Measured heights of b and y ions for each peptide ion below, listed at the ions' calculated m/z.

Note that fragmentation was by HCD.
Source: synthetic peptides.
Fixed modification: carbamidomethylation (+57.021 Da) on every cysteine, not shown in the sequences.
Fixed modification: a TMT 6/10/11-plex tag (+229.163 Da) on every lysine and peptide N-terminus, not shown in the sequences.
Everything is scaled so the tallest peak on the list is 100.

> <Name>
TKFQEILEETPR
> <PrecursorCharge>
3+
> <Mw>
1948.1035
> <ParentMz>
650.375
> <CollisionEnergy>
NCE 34
175.119;23 "y1"
272.172;20 "y2"
331.218;9 "b1"
344.742;18 "b2++"
373.219;49 "y3"
418.276;16 "b3++"
482.305;40 "b4++"
502.262;33 "y4"
546.826;100 "b5++"
603.368;75 "b6++"
631.305;23 "y5"
659.910;60 "b7++"
724.432;61 "b8++"
744.389;24 "y6"
788.953;50 "b9++"
809.954;9 "y11++"
839.477;16 "b10++"
857.473;16 "y7"
888.003;10 "b11++"
986.515;9 "y8"
1092.645;2 "b5"
1114.574;4 "y9"
1205.729;1 "b6"
1261.642;3 "y10"

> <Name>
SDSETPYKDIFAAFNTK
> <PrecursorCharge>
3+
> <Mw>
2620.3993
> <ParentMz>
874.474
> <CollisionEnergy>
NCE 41
317.202;16 "b1"
376.276;48 "y1"
432.229;57 "b2"
477.323;28 "y2"
519.261;14 "b3"
591.366;25 "y3"
648.304;48 "b4"
683.866;13 "b8++"
738.435;25 "y4"
741.380;100 "b9++"
749.352;35 "b5"
797.922;20 "b10++"
806.977;3 "y10++"
809.472;25 "y5"
871.456;18 "b11++"
880.509;19 "y6"
888.508;3 "y11++"
906.975;11 "b12++"
937.035;9 "y12++"
942.493;7 "b13++"
987.559;3 "y13++"
1009.468;8 "b7"
1027.577;17 "y7"
1095.596;3 "y15++"
1140.661;9 "y8"
1255.688;8 "y9"
1481.752;4 "b9"

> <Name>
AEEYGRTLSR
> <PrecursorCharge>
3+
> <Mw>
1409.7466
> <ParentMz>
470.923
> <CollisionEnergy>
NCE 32
175.119;36 "y1"
238.645;2 "y4++"
262.151;13 "y2"
301.207;9 "b1"
316.696;2 "y5++"
345.206;3 "y6++"
375.235;15 "y3"
426.738;81 "y7++"
430.250;43 "b2"
468.243;21 "b6++"
476.283;42 "y4"
491.259;22 "y8++"
518.767;7 "b7++"
555.781;7 "y9++"
559.292;100 "b3"
575.309;13 "b8++"
618.825;37 "b9++"
722.356;12 "b4"
779.377;9 "b5"

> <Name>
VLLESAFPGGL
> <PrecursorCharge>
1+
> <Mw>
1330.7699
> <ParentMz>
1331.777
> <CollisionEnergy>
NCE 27
329.239;4 "b1"
343.198;5 "y4"
442.323;5 "b2"
490.266;3 "y5"
555.407;9 "b3"
684.449;17 "b4"
771.481;14 "b5"
842.518;40 "b6"
989.587;100 "b7"
1086.640;1 "b8"
1143.661;3 "b9"
1200.683;4 "b10"

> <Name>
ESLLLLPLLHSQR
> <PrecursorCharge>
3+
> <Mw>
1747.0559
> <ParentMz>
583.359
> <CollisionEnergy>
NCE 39
175.119;7 "y1"
264.138;6 "y4++"
303.178;3 "y2"
320.680;5 "y5++"
359.213;4 "b1"
377.222;3 "y6++"
390.210;15 "y3"
425.748;24 "y7++"
446.245;9 "b2"
482.290;2 "y8++"
527.268;29 "y4"
559.329;50 "b3"
640.353;27 "y5"
672.413;100 "b4"
753.437;12 "y6"
785.497;64 "b5"
850.489;69 "y7"
898.581;13 "b6"
963.573;4 "y8"
1076.657;1 "y9"

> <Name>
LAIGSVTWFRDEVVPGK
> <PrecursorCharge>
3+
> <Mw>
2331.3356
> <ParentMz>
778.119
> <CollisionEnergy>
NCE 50
265.679;3 "y3++"
343.254;100 "b1"
376.276;33 "y1"
414.291;86 "b2"
433.297;24 "y2"
527.375;29 "b3"
530.350;79 "y3"
584.397;34 "b4"
629.418;9 "y4"
671.429;47 "b5"
728.487;1 "y5"
738.414;2 "b11++"
770.497;18 "b6"
802.935;2 "b12++"
871.545;20 "b7"
1057.624;1 "b8"
1204.693;2 "b9"

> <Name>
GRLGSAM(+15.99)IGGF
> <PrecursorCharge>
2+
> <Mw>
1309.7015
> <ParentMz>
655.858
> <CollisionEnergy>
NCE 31
166.086;65 "y1"
223.108;44 "y2"
280.129;37 "y3"
350.719;11 "b5++"
386.237;13 "b6++"
393.213;20 "y4"
443.293;12 "b2"
459.755;100 "b7++"
516.297;49 "b8++"
544.808;99 "b9++"
573.319;69 "b10++"
700.430;10 "b5"
771.467;27 "b6"
918.503;38 "b7"
1031.587;17 "b8"
1088.608;44 "b9"

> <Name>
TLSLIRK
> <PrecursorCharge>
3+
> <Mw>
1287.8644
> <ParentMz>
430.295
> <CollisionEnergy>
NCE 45
323.234;2 "y3++"
331.218;58 "b1"
376.276;53 "y1"
379.776;2 "y4++"
423.292;3 "y5++"
444.302;58 "b2"
457.305;3 "b6++"
479.834;3 "y6++"
531.334;100 "b3"
644.418;22 "b4"
757.502;7 "b5"
845.577;2 "y5"

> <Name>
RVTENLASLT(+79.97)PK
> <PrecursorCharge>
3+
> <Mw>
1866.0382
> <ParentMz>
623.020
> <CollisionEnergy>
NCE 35
237.168;9 "y2++"
358.219;6 "b4++"
376.276;24 "y1"
386.271;2 "b1"
415.240;16 "b5++"
471.782;27 "b6++"
473.328;100 "y2"
507.301;42 "b7++"
550.817;36 "b8++"
607.359;7 "b9++"
829.473;5 "b5"
942.557;5 "b6"
1013.594;8 "b7"
1100.626;6 "b8"

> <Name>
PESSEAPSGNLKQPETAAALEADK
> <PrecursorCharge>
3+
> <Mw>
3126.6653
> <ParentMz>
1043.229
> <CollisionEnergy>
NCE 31
376.276;60 "y1"
828.454;40 "b12++"
830.409;20 "b6"
892.483;100 "b13++"
1149.639;20 "y18++"
1344.721;60 "y11"
1376.706;40 "b23++"

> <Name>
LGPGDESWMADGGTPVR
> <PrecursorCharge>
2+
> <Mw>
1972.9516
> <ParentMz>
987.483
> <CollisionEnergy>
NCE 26
175.119;10 "y1"
343.254;39 "b1"
371.240;9 "y3"
400.276;20 "b2"
586.331;100 "y6"
669.377;47 "b5"
772.395;4 "y8"
787.849;3 "y15++"
798.419;9 "b6"
816.360;5 "y16++"
885.452;4 "b7"
903.435;3 "y9"
1176.547;7 "y11"
1202.571;3 "b9"
1273.608;5 "b10"
1305.589;17 "y12"
1388.635;31 "b11"
1574.690;6 "y15"
1631.712;5 "y16"

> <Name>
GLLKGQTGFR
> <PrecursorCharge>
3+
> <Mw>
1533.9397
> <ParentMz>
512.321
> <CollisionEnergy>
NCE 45
175.119;100 "y1"
287.192;54 "b1"
322.187;8 "y2"
379.209;19 "y3"
400.276;82 "b2"
435.812;50 "b4++"
464.323;33 "b5++"
480.257;16 "y4"
511.801;8 "y7++"
513.360;46 "b3"
528.352;39 "b6++"
568.343;6 "y8++"
578.876;15 "b7++"
607.387;14 "b8++"
608.315;7 "y5"
624.885;3 "y9++"
665.337;41 "y6"
680.921;11 "b9++"
1022.594;5 "y7"
1135.678;2 "y8"